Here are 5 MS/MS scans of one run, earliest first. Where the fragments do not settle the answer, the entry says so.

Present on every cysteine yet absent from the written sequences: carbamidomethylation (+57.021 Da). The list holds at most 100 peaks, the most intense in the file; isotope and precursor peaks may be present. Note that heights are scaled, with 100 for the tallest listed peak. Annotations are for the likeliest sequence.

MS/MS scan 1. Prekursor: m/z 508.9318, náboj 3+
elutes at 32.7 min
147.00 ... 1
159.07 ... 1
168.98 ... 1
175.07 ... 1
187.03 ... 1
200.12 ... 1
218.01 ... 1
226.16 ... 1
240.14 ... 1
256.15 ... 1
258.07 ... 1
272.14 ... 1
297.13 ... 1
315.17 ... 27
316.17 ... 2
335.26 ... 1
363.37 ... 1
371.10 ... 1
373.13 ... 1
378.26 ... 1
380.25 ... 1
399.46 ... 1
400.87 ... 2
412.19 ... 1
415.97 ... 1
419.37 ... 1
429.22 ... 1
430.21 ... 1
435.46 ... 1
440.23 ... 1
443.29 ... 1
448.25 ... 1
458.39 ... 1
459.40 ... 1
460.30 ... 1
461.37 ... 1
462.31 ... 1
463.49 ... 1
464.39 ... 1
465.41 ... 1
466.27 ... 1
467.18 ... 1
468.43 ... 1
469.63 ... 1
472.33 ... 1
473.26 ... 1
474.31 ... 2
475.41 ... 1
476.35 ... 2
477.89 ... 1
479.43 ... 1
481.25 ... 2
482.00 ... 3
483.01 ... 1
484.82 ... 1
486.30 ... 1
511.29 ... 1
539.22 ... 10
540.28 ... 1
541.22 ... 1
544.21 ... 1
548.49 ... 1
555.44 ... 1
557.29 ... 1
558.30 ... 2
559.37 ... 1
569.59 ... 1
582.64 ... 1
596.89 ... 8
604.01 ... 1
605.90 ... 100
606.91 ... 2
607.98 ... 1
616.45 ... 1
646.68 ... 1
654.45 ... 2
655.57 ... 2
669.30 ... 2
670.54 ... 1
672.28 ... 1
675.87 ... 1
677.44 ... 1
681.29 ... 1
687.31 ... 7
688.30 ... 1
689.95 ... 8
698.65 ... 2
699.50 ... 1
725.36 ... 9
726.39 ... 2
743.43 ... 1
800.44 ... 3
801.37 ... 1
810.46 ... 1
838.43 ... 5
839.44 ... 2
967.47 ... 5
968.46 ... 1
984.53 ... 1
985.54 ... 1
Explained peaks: no ion series assigned
Candidate peptides: no confident match

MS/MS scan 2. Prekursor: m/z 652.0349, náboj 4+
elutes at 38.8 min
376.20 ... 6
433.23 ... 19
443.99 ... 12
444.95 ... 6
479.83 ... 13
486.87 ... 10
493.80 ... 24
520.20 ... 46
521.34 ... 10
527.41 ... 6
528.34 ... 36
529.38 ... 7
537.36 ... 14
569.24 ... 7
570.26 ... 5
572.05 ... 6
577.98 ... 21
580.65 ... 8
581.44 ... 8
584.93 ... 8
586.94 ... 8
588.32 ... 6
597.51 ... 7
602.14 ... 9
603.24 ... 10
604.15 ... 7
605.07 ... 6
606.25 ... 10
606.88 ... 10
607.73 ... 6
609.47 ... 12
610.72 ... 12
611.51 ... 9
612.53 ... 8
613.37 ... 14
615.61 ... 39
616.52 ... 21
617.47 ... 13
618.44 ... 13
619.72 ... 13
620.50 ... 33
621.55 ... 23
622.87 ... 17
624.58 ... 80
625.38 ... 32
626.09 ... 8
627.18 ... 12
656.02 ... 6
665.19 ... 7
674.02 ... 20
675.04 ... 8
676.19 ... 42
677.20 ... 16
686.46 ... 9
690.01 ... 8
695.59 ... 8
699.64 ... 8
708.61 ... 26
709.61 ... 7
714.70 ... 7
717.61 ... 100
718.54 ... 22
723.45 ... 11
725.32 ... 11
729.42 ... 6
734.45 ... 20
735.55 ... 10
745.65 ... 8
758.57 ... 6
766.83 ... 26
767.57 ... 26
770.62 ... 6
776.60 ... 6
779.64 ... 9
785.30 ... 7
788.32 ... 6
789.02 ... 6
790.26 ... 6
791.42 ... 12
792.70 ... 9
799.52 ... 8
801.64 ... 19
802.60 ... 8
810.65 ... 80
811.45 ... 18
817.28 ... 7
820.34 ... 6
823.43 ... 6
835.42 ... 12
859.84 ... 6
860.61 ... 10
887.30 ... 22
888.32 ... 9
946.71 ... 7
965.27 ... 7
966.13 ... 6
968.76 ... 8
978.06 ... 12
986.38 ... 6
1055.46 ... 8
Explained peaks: 376.20 y4+ | 433.23 y5+ | 520.20 y6+ | 734.45 y8+ | 835.42 y9+ | 624.58 y13++ | 674.02 y14++ | 717.61 y15++ | 766.83 y16++ | 810.65 y17++ | 676.19 b6+ | 887.30 b8+ | 986.38 b9+ | 723.45 b14++ | 1055.46 b10-H2O+ | 521.34 y6+ 13C | 677.20 b6+ 13C | 735.55 y8+ 13C | 888.32 b8+ 13C
Candidate peptides:
1. M(+15.99)SGECAPNVSVSVSTSHTTISGGGSR with an aluminium ion in place of three protons (+23.958 Da); the site is not settled (90%)
Protein: Keratin, type II cytoskeletal 1 (KRT1, P04264)

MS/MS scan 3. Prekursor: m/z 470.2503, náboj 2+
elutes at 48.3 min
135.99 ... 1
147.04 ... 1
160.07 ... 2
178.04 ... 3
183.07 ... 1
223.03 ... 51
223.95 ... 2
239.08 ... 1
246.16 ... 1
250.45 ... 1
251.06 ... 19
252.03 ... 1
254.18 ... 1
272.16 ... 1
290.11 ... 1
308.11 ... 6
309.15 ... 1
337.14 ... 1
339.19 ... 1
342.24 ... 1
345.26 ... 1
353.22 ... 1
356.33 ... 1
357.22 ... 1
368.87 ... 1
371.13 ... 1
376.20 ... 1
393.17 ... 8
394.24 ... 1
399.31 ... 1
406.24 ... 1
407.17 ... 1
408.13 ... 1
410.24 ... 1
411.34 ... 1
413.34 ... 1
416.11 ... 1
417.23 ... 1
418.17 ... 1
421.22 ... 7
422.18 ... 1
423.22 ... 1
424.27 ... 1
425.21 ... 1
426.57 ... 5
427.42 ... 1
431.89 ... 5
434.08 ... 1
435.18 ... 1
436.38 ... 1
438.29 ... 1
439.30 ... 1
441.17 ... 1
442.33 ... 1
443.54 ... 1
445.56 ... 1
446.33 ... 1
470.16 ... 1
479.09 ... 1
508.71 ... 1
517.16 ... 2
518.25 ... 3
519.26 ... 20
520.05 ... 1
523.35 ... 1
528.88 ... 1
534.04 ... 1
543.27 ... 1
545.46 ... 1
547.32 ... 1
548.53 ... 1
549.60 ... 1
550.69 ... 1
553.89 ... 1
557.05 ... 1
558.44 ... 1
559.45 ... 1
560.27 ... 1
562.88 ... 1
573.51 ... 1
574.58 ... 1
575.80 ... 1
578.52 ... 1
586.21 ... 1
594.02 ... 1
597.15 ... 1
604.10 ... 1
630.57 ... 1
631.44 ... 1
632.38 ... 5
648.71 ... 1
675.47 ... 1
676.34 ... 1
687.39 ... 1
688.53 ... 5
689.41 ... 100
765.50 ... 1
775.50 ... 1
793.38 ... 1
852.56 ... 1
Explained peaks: 519.26 y4+ | 632.38 y5+ | 689.41 y6+ | 251.06 b2+ | 308.11 b3+ | 421.22 b4+ | 223.03 a2+ | 393.17 a4+ | 422.18 b4+ 13C
Candidate peptides:
1. SYGISWVK (99%)
Monoisotopic mass: 938.4862 Da

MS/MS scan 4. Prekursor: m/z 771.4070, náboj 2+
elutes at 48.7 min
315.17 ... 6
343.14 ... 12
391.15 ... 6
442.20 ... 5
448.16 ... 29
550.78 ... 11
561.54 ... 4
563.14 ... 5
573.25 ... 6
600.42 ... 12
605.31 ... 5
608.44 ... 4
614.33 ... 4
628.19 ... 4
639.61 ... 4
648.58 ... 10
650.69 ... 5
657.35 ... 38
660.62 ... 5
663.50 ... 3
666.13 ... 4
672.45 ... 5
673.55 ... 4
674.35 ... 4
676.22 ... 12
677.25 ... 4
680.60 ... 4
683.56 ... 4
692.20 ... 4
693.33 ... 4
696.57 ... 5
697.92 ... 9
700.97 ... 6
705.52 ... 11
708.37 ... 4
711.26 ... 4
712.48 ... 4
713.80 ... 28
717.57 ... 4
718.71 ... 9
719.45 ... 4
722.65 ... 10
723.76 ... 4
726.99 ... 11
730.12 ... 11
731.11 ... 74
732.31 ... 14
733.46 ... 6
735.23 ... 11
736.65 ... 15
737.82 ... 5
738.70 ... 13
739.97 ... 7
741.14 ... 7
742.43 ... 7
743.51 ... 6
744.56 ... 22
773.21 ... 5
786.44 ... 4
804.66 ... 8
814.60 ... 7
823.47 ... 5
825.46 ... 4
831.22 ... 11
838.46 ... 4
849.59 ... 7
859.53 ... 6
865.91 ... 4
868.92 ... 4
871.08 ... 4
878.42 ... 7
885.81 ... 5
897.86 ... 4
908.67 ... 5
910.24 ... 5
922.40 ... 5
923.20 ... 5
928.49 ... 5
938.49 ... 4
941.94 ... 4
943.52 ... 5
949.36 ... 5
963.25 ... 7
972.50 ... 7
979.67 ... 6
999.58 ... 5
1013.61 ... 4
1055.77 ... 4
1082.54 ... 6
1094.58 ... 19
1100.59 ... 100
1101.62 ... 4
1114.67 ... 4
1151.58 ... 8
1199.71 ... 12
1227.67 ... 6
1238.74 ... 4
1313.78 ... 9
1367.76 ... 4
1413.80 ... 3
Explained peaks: no ion series assigned
Candidate peptides: none found

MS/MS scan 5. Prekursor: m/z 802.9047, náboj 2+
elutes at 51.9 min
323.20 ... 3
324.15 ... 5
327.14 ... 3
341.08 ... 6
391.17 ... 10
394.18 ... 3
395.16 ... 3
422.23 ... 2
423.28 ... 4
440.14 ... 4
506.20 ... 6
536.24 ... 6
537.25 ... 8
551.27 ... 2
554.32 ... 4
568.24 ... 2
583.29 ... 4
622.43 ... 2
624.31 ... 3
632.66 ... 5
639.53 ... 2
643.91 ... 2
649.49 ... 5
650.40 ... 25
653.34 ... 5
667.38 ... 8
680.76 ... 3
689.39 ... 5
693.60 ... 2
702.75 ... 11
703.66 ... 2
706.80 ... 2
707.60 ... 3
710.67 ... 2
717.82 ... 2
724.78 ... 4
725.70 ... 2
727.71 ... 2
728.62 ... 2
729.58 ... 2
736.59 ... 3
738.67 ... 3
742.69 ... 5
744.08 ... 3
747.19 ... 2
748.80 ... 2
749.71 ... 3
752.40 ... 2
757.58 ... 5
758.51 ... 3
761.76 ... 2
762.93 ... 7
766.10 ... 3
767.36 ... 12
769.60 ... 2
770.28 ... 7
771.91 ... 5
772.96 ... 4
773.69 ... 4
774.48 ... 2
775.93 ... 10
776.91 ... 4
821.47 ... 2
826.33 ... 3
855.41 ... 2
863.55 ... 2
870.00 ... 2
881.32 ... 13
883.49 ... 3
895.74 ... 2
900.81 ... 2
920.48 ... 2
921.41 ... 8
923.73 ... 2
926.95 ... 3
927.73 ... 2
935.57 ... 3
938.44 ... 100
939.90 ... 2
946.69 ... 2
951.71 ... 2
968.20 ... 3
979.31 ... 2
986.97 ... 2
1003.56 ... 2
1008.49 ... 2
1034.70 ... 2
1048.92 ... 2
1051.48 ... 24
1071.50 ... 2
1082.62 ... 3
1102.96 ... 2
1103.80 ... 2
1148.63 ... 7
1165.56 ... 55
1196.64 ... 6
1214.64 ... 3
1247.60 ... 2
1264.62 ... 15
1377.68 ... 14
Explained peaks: 391.17 y3+ | 506.20 y4+ | 653.34 y5+ | 767.36 y6+ | 881.32 y7+ | 938.44 y8+ | 1051.48 y9+ | 1165.56 y10+ | 583.29 y10++ | 1264.62 y11+ | 1377.68 y12+ | 689.39 y12++ | 554.32 b5+ | 667.38 b6+ | 1214.64 b11+ | 920.48 y8-H2O+ | 921.41 y8-NH3+ | 1247.60 y11-NH3+ | 323.20 b3-H2O+ | 324.15 b3-NH3+ | 422.23 b4-H2O+ | 423.28 b4-NH3+ | 536.24 b5-H2O+ | 537.25 b5-NH3+ | 649.49 b6-H2O+ | 650.40 b6-NH3+ | 821.47 b8-NH3+ | 935.57 b9-NH3+ | 1082.62 b10-NH3+ | 1196.64 b11-H2O+
Candidate peptides:
1. QVLVNIGNNFDSER (99%)
Monoisotopic mass: 1603.7954 Da

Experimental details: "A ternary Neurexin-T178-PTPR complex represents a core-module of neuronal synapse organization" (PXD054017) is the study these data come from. Species in the dataset: Mus musculus and Rattus norvegicus. Experimental condition: material: brain membrane fraction; genotype: HA-CBLN1 knock-in; treatment: affinity purification with anti-HA-CBLN1; method: Orbitrap Elite, CID top10. The protein sample was treated with trypsin for digestion. Low-resolution MS/MS; allow 0.5 m/z on fragment masses.